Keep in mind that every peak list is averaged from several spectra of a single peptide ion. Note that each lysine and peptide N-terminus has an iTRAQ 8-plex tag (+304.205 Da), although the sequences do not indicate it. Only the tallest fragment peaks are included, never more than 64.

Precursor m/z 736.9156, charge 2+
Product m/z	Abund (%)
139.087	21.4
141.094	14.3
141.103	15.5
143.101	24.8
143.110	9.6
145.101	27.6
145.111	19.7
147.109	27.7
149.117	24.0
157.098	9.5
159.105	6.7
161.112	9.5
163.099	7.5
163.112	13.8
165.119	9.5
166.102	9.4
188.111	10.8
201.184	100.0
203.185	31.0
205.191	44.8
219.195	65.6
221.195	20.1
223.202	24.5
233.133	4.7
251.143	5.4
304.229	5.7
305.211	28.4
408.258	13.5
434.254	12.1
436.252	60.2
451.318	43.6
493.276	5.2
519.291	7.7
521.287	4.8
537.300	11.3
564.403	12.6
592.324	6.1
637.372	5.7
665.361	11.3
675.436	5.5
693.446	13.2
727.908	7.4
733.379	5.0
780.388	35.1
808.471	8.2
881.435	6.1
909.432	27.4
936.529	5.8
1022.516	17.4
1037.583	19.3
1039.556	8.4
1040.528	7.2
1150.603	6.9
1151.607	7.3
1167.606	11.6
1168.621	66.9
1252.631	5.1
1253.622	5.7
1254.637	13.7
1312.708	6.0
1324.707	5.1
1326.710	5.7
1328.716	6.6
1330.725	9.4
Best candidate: MTQDELK
Reliability: firm
Molecular formula: C49[13C]14H109N15[15N]2O20S
Monoisotopic mass: 1471.8166 Da
Intensity explained: 31%
Protein: Ribose-5-phosphate isomerase A (rpiA, P0A7Z0)
Protein positions: 1-7
Order taken from the database: none
Fragment annotation: b1 436.252, y1 451.318, b4 780.388, intact tag 305.211, b5 909.432, y6 1037.583, b6 1022.516, a1 408.258, y3 693.446, y2 564.403, b2 537.300, b3 665.361, y4 808.471, y6++ 519.291, p-H2O++ 727.908, a5 881.435, y5 936.529, a3 637.372, y3-H2O 675.436

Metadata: In terms of species, the sample is from Escherichia coli. Fragmentation type: HCD.